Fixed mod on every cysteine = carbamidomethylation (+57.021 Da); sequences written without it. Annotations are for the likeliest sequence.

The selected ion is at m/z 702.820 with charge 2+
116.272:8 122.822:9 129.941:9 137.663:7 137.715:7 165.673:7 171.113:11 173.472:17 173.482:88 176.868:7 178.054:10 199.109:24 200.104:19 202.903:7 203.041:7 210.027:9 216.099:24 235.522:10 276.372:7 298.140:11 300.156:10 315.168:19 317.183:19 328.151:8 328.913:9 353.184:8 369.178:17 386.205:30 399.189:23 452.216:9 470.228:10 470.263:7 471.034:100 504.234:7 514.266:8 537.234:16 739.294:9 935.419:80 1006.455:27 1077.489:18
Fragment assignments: {"935.419": "y9", "1006.455": "y10", "199.109": "b2", "399.189": "b4", "1077.489": "y11", "369.178": "internal-PEAA", "537.234": "y5", "298.140": "internal-PEA", "171.113": "a2", "300.156": "a3", "470.228": "b5", "739.294": "y7", "452.216": "b5-H2O", "328.151": "b3"}
Candidate: TPEAAPVSDMGDSK, 0.90
Chemical formula: C57H93N15O24S
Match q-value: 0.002
Source protein: Peptidoglycan-associated lipoprotein (pal, Q726K3)
Residues: 31-44
Species: Nitratidesulfovibrio vulgaris
Cleavage: one end was not made by the enzyme
Stretches of unproven order: T1-P2, P6-V7, S8-D9, M10-K14

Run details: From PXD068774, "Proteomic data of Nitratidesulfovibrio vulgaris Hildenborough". Species of origin: Nitratidesulfovibrio vulgaris str. Hildenborough. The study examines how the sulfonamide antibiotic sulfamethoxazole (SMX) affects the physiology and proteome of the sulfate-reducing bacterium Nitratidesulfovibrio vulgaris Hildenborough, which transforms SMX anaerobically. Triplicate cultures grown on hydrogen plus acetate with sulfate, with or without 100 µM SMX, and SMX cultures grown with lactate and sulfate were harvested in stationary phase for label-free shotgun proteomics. Conditions of this sample: strain: Hildenborough DSM 644; material: whole cell pellet; treatment: no sulfamethoxazole; dose: 0 µM; medium: hydrogen, acetate, sulfate; time: day 31, late stationary phase; extract: tryptic digest of crude extract. The proteins had been digested by trypsin. The instrument in this experiment was Orbitrap Fusion; ions were fragmented by HCD.